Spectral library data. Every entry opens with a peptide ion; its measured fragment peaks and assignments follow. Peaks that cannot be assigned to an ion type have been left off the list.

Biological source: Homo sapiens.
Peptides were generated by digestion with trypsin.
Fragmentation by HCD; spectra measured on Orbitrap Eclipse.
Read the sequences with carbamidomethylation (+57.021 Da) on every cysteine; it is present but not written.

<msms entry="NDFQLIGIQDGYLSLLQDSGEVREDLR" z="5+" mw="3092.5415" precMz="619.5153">
<ions>
<p moz="120.08" intensity="249" annotation="imm. F"/>
<p moz="136.08" intensity="278" annotation="imm. Y"/>
<p moz="230.08" intensity="409" annotation="b2"/>
<p moz="242.15" intensity="139" annotation="internal QL"/>
<p moz="276.13" intensity="342" annotation="internal FQ"/>
<p moz="288.20" intensity="1000" annotation="y2"/>
<p moz="377.15" intensity="492" annotation="b3"/>
<p moz="505.20" intensity="350" annotation="b4"/>
<p moz="530.77" intensity="351" annotation="y9²⁺"/>
<p moz="588.28" intensity="407" annotation="y10²⁺"/>
<p moz="643.81" intensity="161" annotation="y11-NH3²⁺"/>
<p moz="652.31" intensity="935" annotation="y11²⁺"/>
<p moz="708.86" intensity="716" annotation="y12²⁺"/>
<p moz="731.37" intensity="155" annotation="b6"/>
<p moz="765.40" intensity="201" annotation="y13²⁺"/>
<p moz="788.39" intensity="199" annotation="b7"/>
<p moz="808.91" intensity="686" annotation="y14²⁺"/>
<p moz="865.46" intensity="287" annotation="y15²⁺"/>
<p moz="975.50" intensity="119" annotation="y17²⁺"/>
<p moz="1033.01" intensity="114" annotation="y18²⁺"/>
<p moz="1033.51" intensity="162" annotation="y18²⁺+i"/>
</ions>
</msms>
Probability: 99%

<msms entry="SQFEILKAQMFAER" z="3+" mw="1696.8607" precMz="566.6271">
<ions>
<p moz="120.08" intensity="159" annotation="imm. F"/>
<p moz="175.12" intensity="185" annotation="y1"/>
<p moz="199.07" intensity="113" annotation="b2-NH3"/>
<p moz="215.14" intensity="155" annotation="internal EI-CO"/>
<p moz="216.10" intensity="891" annotation="b2"/>
<p moz="243.13" intensity="98" annotation="internal EI"/>
<p moz="277.12" intensity="582" annotation="internal FE"/>
<p moz="390.20" intensity="357" annotation="internal FEI"/>
<p moz="490.75" intensity="387" annotation="y8²⁺"/>
<p moz="522.27" intensity="235" annotation="y4"/>
<p moz="547.30" intensity="365" annotation="y9²⁺"/>
<p moz="603.84" intensity="361" annotation="y10²⁺"/>
<p moz="653.31" intensity="240" annotation="y5"/>
<p moz="659.36" intensity="151" annotation="y11-H2O²⁺"/>
<p moz="659.86" intensity="146" annotation="y11-NH3²⁺"/>
<p moz="668.36" intensity="278" annotation="y11²⁺"/>
<p moz="741.89" intensity="788" annotation="y12²⁺"/>
<p moz="781.37" intensity="391" annotation="y6"/>
<p moz="852.40" intensity="1000" annotation="y7"/>
<p moz="980.51" intensity="617" annotation="y8"/>
<p moz="1093.59" intensity="371" annotation="y9"/>
</ions>
</msms>
Probability: 99%

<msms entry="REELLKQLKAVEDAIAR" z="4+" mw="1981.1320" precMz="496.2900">
<ions>
<p moz="175.12" intensity="252" annotation="y1"/>
<p moz="246.16" intensity="578" annotation="y2"/>
<p moz="359.24" intensity="411" annotation="y3"/>
<p moz="415.19" intensity="262" annotation="b3"/>
<p moz="430.28" intensity="575" annotation="y4"/>
<p moz="436.94" intensity="243" annotation="b11³⁺"/>
<p moz="440.25" intensity="167" annotation="b7-H2O²⁺"/>
<p moz="492.04" intensity="202" annotation="prec-NH3⁴⁺"/>
<p moz="492.29" intensity="250" annotation="prec-NH3⁴⁺+i"/>
<p moz="505.80" intensity="257" annotation="b8²⁺"/>
<p moz="528.28" intensity="810" annotation="b4"/>
<p moz="545.31" intensity="833" annotation="y5"/>
<p moz="596.37" intensity="204" annotation="b10-H2O²⁺"/>
<p moz="598.35" intensity="207" annotation="y11-H2O²⁺"/>
<p moz="598.84" intensity="324" annotation="y11-NH3²⁺"/>
<p moz="605.37" intensity="272" annotation="b10²⁺"/>
<p moz="613.37" intensity="290" annotation="a5"/>
<p moz="641.36" intensity="1000" annotation="b5"/>
<p moz="654.90" intensity="165" annotation="b11²⁺"/>
<p moz="656.33" intensity="178" annotation="y6-H2O"/>
<p moz="671.40" intensity="237" annotation="y12²⁺"/>
<p moz="674.35" intensity="821" annotation="y6"/>
<p moz="773.42" intensity="206" annotation="y7"/>
<p moz="844.45" intensity="328" annotation="y8"/>
<p moz="972.55" intensity="171" annotation="y9"/>
</ions>
</msms>
Probability: 99%